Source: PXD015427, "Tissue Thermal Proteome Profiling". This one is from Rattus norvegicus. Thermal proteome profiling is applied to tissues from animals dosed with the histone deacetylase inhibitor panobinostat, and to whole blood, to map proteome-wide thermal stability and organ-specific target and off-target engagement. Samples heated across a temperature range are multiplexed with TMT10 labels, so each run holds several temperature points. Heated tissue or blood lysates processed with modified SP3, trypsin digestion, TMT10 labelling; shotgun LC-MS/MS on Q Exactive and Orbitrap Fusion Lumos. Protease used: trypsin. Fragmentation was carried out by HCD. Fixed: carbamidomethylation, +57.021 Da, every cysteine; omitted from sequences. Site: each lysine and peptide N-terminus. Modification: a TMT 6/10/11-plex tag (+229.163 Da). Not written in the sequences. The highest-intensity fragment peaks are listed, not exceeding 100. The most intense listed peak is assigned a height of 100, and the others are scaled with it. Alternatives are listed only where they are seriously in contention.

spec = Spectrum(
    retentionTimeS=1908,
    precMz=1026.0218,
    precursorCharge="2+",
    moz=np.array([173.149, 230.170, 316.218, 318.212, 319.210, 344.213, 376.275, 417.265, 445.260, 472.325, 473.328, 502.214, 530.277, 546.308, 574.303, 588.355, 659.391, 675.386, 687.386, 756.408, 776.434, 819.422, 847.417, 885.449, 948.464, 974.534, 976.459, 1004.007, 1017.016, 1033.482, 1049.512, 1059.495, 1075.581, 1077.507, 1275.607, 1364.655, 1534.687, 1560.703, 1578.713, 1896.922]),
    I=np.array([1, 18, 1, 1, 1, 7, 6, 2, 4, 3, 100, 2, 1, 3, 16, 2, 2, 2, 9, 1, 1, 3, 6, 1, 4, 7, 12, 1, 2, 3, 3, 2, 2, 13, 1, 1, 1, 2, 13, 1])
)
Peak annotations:
* 230.17 = whole tag
* 316.22 = a1
* 344.21 = b1
* 376.28 = y1
* 417.27 = a2
* 445.26 = b2
* 473.33 = y2
* 502.21 = int PTTSD
* 546.31 = a3
* 574.30 = b3
* 588.36 = y3
* 659.39 = a4
* 675.39 = y4
* 687.39 = b4
* 776.43 = y5
* 819.42 = a5
* 847.42 = b5
* 948.46 = a6
* 974.53 = y7
* 976.46 = b6
* 1017.02 = prec-H2O²⁺
* 1049.51 = a7
* 1059.50 = b7-H2O
* 1075.58 = y8
* 1077.51 = b7
* 1275.61 = b9
* 1364.66 = y10
* 1560.70 = b12-H2O
* 1578.71 = b12
Top candidate: NTELCETPTTSDPK
Posterior probability: 0.99
Not ruled out: none
Formula: C80[13C]8H145N19[15N]2O32S
Monoisotopic mass: 2050.0294 Da
Error: -0.2 ppm
Matched intensity: 94%
Bond coverage: 12 of 13
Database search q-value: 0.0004
From protein: UBX domain-containing protein 4 (Ubxn4, Q5HZY0)
Species: Rattus norvegicus
Stretches of unproven order: P8-T9